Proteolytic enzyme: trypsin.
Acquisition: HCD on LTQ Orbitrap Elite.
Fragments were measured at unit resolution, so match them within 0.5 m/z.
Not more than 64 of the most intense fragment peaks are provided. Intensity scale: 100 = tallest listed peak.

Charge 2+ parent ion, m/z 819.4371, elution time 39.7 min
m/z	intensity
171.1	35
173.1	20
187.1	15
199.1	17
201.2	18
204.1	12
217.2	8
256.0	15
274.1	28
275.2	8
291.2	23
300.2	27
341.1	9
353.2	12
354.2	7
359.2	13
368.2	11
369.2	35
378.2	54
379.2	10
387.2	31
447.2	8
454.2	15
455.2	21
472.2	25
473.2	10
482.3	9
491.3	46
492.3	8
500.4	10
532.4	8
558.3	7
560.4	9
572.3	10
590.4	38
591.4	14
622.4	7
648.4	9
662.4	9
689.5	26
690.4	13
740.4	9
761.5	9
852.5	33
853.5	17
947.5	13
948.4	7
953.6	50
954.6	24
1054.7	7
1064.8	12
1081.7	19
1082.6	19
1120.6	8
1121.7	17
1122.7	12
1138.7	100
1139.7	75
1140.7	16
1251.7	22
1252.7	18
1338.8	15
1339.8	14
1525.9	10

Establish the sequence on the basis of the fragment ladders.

The neutral mass is 1636.860 Da for the 2+ precursor at m/z 819.4371.

y series | from C-terminus | start H2O + H+ (19.018):
y2 204.1: +185.1 = a gap consistent with A + N, or G + K/Q
y3 291.2: +87.1 = S
y4 378.2: +87.0 = S
y5 491.3: +113.1 = L/I
y6 590.4: +99.1 = V
y7 689.5: +99.1 = V
y8 852.5: +163.0 = Y
y9 953.6: +101.1 = T
y10 1081.7: +128.1 = K/Q
y11 1138.7: +57.0 = G
y12 1251.7: +113.0 = L/I
y13 1338.8: +87.1 = S
Step from the final y ion to the whole peptide (MH+): 299.1 = a gap consistent with L/I + W

b ladder, starting at 1.007 for a proton, read from the N-terminus:
b2 171.1: +170.1 = a gap consistent with A + V, or G + L/I
b3 300.2: +129.1 = E
b4 387.2: +87.0 = S
b5 500.4: +113.2 = L/I

That gives {170.1}ESLG(K/Q)TYVVLSS{185.1}; these steps do not settle the rest. L is written for L/I.

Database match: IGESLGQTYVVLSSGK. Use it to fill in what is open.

IG accounts for the 170.1 gap (calc. 170.106).
GK accounts for the 185.1 gap (calc. 185.116).
The whole peptide comes to 1636.867 Da, against 1636.860 measured.

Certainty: 0.99
Ions assigned:
1138.7: y11
1139.7: y11 isotope
378.2: y4
953.6: y9
491.3: y5
590.4: y6
171.1: b2
369.2: b4-H2O
852.5: y8
387.2: b4
274.1: y3-NH3
300.2: b3
689.5: y7
472.2: a5
954.6: y9 isotope
291.2: y3
1251.7: y12
1081.7: y10
1252.7: y12 isotope
1121.7: y11-NH3
853.5: y8 isotope
187.1: y2-NH3
1338.8: y13
591.4: y6 isotope
1339.8: y13 isotope
359.2: a4
690.4: y7 isotope
204.1: y2
1122.7: y11-NH3 isotope
500.4: b5
379.2: y4 isotope
572.3: y6-H2O
482.3: b5-H2O
492.3: y5 isotope
532.4: y10-H2O²⁺